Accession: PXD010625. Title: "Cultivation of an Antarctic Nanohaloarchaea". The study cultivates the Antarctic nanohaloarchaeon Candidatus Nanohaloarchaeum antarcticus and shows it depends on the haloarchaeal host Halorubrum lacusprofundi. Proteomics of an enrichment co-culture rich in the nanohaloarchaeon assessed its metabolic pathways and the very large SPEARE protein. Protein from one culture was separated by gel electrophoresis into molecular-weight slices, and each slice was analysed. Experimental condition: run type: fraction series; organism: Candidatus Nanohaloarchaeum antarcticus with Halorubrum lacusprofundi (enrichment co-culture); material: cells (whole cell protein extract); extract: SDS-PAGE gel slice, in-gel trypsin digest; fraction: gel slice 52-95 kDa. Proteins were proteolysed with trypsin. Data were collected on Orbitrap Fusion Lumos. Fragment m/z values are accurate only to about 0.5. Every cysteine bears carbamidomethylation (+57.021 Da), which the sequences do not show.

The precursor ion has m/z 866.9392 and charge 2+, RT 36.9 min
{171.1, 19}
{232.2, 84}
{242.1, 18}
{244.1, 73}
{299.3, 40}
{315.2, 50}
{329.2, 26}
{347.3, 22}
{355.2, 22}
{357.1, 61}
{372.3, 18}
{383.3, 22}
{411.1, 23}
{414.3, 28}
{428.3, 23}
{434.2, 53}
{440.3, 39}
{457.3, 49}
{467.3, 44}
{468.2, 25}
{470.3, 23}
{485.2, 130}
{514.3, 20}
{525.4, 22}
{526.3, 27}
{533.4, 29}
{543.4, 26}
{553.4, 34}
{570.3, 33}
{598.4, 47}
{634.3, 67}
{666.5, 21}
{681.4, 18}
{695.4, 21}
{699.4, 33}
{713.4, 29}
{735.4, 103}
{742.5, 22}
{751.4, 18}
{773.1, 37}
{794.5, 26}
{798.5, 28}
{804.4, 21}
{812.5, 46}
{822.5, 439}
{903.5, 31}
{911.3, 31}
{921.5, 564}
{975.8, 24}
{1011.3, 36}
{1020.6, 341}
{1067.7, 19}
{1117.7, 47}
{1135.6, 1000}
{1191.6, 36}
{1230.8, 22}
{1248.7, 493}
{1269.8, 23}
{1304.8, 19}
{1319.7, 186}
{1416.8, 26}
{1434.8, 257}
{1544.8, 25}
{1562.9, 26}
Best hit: GIQDAIDVVSTTVSDGR (prob. 99%)
Chemical formula: C71H121N21O29; Matched intensity: 83%; Backbone bonds with an ion: 14 of 16; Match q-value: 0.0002; Neutral mass: 1731.864 Da
Peak annotations:
* 171.1 = b2
* 232.2 = y2
* 299.3 = b3
* 329.2 = y3-18
* 347.3 = y3
* 414.3 = b4
* 434.2 = y4
* 457.3 = a5
* 467.3 = b5-18
* 485.2 = b5
* 533.4 = y5
* 570.3 = a6
* 598.4 = b6
* 634.3 = y6
* 695.4 = b7-18
* 713.4 = b7
* 735.4 = y7
* 794.5 = b8-18
* 804.4 = y8-18
* 812.5 = b8
* 822.5 = y8
* 903.5 = y9-18
* 921.5 = y9
* 1020.6 = y10
* 1117.7 = y11-18
* 1135.6 = y11
* 1230.8 = y12-18
* 1248.7 = y12
* 1319.7 = y13
* 1416.8 = y14-18
* 1434.8 = y14
* 1544.8 = y15-18
* 1562.9 = y15